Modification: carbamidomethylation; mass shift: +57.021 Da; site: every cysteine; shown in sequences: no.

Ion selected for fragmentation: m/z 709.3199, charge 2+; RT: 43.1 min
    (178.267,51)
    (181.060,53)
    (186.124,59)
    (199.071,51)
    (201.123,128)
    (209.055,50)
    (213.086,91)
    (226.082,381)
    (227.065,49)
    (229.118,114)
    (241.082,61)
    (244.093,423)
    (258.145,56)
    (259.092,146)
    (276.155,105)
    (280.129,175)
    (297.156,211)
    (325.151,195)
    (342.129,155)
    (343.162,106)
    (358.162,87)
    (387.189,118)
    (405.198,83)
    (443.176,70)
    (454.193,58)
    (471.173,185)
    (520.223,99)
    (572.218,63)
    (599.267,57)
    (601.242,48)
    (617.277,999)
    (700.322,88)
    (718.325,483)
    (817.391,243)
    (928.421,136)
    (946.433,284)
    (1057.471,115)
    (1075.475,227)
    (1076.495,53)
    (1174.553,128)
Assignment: unassigned

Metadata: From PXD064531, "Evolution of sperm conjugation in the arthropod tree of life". The sample: organism: Cuerna striata; material: spermatostyles (pooled from several males); extract: SDS-PAGE gel slice, in-gel tryptic digest; fraction: gel slice 3. Proteins were subjected to digestion with trypsin. Instrument | Orbitrap Fusion Lumos.